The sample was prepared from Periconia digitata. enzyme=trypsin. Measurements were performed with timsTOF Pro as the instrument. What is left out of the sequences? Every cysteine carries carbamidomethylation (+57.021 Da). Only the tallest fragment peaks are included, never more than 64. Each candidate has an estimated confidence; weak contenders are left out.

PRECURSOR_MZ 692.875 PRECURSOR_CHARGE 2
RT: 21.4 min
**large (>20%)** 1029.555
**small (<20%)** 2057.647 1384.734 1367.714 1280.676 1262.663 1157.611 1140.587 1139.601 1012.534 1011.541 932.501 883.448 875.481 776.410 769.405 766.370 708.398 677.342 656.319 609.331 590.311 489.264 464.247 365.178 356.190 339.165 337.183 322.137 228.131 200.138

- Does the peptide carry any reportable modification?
  Negative.

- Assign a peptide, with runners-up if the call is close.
  NIQPGVVSTDLNK
ID confidence: 99%
Other possibilities: nothing close

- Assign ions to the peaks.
  489.264: y4 | 590.311: y5 | 677.342: y6 | 776.410: y7 | 875.481: y8 | 932.501: y9 | 1029.555: y10 | 1157.611: y11 | 228.131: b2 | 356.190: b3 | 609.331: b6 | 708.398: b7 | 1011.541: y10-H2O | 1012.534: y10-NH3 | 1139.601: y11-H2O | 1140.587: y11-NH3 | 339.165: b3-NH3 | 200.138: a2 | 1384.734: prec

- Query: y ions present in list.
  y4, y5, y6, y7, y8, y9, y10 and y11.